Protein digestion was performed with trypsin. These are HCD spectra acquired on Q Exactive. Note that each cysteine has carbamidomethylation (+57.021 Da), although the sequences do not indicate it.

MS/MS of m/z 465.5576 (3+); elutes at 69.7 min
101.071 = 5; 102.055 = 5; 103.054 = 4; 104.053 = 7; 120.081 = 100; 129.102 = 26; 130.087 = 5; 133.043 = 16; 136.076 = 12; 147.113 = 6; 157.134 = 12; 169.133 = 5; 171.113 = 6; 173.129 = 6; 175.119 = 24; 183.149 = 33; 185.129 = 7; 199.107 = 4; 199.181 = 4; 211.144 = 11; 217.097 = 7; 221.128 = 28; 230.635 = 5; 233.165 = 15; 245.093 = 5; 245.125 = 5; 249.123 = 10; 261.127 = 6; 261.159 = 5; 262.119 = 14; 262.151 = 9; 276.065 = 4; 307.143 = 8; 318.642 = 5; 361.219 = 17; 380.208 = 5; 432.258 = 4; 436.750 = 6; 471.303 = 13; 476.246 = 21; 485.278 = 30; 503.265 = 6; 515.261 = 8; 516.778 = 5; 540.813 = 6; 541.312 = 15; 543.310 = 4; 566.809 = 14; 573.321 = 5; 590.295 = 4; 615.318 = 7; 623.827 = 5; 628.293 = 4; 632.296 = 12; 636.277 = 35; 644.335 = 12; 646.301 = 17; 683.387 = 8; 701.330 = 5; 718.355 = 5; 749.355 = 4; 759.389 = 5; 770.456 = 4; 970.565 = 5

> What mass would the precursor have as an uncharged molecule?
Subtract 1.00728 from the m/z and multiply the result by 3: 1393.651 Da.

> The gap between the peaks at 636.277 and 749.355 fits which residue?
The residue mass of leucine or isoleucine (L/I) is 113.084, which matches the gap of 113.078.

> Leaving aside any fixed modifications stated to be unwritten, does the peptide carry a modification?
Modifications to report: none.

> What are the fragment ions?
y1 175.119 | y2 262.151 | y3 361.219 | y4 476.246 | y5 636.277 | y5 2+ 318.642 | y6 749.355 | b4 515.261 | b5 646.301 | b6 759.389 | y2-NH3 245.125 | b5-H2O 628.293 | immonium E 102.055 | immonium M 104.053 | immonium C(cam) 133.043

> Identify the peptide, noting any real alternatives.
KAWEMICDVSR
Match confidence: 0.99
Alternatives: n/a

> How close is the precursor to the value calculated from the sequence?
The m/z calculates to 465.5567, so the error is +2.0 ppm.

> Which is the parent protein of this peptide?
Arginine--tRNA ligase, cytoplasmic (NEMVEDRAFT_v1g229489, A7S644), residues 234 to 244.

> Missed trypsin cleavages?
The enzyme failed to cut after K1, giving a count of 1.